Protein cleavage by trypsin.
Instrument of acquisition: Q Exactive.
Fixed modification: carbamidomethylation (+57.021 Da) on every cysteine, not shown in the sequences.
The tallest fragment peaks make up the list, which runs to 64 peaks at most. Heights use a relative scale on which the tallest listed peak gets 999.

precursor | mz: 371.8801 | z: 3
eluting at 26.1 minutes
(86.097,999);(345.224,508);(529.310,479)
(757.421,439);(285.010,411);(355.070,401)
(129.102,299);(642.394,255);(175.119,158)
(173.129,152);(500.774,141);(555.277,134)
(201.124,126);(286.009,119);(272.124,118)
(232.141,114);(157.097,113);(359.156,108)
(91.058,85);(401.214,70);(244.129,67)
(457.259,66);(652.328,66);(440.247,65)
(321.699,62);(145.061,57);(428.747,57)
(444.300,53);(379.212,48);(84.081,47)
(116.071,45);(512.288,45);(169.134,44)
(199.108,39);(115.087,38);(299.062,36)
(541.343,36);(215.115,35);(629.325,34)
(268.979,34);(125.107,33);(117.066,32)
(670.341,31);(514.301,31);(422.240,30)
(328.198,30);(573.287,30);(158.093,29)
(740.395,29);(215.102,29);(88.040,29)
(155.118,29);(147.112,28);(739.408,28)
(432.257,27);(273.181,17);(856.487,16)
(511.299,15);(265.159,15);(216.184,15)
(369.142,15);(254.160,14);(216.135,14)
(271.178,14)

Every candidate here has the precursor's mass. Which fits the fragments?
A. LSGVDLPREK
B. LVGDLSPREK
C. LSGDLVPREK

A; LSGVDLPREK.

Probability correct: 99%
Peak labels:
84.081: Imm-K-NH3
86.097: Imm-L/I
88.040: Imm-D
117.066: int SG-CO
129.102: y1-H2O
145.061: int SG
147.112: y1
157.097: int GV
173.129: a2
201.124: b2
215.102: int VD
244.129: int SGV
254.160: int PR
265.159: y4++
272.124: int GVD
321.699: y5++
359.156: int SGVD
379.212: y6++
428.747: y7++
432.257: y3
457.259: y8++
500.774: y9++
511.299: y4-H2O
512.288: y4-NH3
529.310: y4
642.394: y5
739.408: y6-H2O
740.395: y6-NH3
757.421: y6
856.487: y7
Apparently also in the isolation window: ESKLDPVIGR [z=3] - y1 175.119, y2 232.141, y3 345.224, y5 541.343, b5 573.287, b6 670.341